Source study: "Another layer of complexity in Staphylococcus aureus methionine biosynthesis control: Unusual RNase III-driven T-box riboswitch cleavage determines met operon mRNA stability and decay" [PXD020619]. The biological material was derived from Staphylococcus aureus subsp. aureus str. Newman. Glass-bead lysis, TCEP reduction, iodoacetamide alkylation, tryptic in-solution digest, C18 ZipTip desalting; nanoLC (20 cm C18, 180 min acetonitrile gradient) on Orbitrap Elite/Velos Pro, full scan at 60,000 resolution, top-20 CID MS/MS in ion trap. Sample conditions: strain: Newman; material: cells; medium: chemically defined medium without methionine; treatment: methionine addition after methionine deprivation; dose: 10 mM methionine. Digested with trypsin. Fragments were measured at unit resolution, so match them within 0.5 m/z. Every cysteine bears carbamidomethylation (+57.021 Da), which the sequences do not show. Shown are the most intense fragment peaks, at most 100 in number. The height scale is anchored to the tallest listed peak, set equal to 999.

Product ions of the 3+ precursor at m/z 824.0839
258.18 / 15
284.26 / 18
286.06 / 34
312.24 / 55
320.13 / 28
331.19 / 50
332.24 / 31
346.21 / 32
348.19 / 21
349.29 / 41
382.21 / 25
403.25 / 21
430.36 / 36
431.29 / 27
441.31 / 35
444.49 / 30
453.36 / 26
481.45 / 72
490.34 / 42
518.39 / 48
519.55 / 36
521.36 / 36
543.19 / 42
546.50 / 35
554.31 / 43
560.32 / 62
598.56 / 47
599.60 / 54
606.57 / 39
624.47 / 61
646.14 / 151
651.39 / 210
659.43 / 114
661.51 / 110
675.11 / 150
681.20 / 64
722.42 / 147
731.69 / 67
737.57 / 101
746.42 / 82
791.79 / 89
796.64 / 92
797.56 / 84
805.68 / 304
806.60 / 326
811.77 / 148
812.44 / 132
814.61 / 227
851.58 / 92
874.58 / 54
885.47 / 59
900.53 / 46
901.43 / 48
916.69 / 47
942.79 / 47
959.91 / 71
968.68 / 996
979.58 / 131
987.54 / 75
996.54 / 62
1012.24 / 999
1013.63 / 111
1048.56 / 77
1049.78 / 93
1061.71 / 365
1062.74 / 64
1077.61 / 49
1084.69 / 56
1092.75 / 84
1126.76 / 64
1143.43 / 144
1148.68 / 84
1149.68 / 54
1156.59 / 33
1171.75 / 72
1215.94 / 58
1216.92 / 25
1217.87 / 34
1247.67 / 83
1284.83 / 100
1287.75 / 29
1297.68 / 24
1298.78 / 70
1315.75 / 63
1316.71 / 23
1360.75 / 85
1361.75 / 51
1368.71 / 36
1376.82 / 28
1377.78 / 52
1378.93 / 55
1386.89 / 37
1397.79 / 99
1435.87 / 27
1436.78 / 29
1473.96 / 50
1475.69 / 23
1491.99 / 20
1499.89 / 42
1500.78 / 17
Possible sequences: {"QGYVSPNDQLYLIQEAPIEHR": "high"}
Calculated monoisotopic mass: 2469.2288 Da | Error: +0.4 ppm | Intensity explained: 52% | Bonds covered: 16 of 20 | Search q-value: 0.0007 | Organism: Staphylococcus aureus
Fragment assignments:
312.24: y(2)
331.19: b(3)-H2O
349.29: b(3)
441.31: y(3)
554.31: y(4)
646.14: y(16)(3+)
651.39: y(5)
675.11: y(17)(3+)
722.42: y(6)
737.57: b(13)-H2O(2+)
746.42: b(7) or b(13)(2+)
796.64: y(13)-H2O(2+)
805.68: y(13)(2+)
851.58: y(7)
968.68: y(16)(2+)
979.58: y(8)
1012.24: y(17)(2+)
1061.71: y(18)(2+)
1092.75: y(9)
1143.43: y(19)(2+)
1148.68: b(20)(2+)
1171.75: y(20)(2+)
1247.67: b(11)-H2O
1360.75: b(12)-H2O
1361.75: b(12)-H2O M+1
1368.71: y(11)
1491.99: b(13)